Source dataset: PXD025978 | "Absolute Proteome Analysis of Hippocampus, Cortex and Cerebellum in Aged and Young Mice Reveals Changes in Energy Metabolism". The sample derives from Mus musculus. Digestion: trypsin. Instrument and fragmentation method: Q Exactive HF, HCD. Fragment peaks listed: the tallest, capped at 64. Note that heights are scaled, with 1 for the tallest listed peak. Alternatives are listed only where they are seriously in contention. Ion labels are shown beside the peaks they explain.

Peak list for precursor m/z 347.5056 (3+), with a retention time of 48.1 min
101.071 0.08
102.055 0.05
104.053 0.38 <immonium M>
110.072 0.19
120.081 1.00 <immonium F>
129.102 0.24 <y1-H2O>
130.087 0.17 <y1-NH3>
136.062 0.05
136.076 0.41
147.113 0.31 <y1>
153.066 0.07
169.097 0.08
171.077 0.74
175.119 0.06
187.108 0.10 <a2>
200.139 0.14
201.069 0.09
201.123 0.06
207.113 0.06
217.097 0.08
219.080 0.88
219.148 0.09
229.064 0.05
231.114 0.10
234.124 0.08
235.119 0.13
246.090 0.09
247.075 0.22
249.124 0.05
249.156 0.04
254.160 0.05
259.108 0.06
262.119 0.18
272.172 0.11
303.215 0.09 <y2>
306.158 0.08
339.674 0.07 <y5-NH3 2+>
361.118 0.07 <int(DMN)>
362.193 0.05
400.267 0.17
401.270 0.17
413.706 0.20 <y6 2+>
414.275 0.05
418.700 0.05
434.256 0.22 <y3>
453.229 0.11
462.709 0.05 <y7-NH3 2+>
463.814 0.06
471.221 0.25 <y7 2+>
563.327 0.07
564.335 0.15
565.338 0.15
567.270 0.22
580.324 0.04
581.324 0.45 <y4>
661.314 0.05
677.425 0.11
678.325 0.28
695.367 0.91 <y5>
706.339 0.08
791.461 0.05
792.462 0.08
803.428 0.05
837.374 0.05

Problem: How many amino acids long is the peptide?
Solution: 8 residues in total.

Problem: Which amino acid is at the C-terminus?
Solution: Lysine (K)

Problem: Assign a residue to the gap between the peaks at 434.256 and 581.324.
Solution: A residue mass of 147.068, that of phenylalanine (F), matches the observed gap of 147.068.

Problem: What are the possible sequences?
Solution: VDMNFMRK, probability 99%

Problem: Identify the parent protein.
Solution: Sodium bicarbonate cotransporter 3 (Slc4a7, Q8BTY2), residues 282 to 289.